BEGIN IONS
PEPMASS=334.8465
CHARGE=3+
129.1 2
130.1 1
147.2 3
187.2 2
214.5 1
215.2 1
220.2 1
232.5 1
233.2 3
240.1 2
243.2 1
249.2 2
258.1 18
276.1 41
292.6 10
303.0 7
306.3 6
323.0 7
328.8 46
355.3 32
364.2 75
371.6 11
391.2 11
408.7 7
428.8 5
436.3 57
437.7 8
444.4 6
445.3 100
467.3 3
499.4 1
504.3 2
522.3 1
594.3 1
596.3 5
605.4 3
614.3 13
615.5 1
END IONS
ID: LFHTLDEK, very high, 99%
Chemical formula: C46H71N11O14; Theoretical neutral mass: 1001.5182 Da; Share of listed intensity explained: 82%; Precursor neutral mass: 1001.518 Da; Order taken from the database: none
Fragment ions: 129.1 y1-H2O; 147.2 y1; 233.2 a2; 258.1 y2-H2O; 276.1 y2; 328.8 p-H2O+++; 355.3 b6-H2O++; 364.2 b6++; 371.6 y6++; 391.2 y3; 428.8 b7++; 436.3 y7-H2O++; 445.3 y7++; 504.3 y4; 605.4 y5

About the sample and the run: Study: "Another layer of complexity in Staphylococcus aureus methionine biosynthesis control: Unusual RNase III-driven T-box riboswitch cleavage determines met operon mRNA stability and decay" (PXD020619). Organism: Staphylococcus aureus subsp. aureus str. Newman. The study examines how a T-box riboswitch and RNase III/RNase J-mediated RNA decay control the methionine biosynthesis operon metICFE-mdh in Staphylococcus aureus. For proteomics, bacteria grown in chemically defined medium without methionine were given methionine and sampled over time, both for label-free protein quantification and for protein half-life determination by a SILAC-style heavy/light arginine and lysine medium switch. The sample: strain: Newman; material: cells; medium: chemically defined medium without methionine; treatment: methionine addition after methionine deprivation; dose: 10 mM methionine. The proteins had been digested by trypsin. Low-resolution MS/MS; allow 0.5 m/z on fragment masses.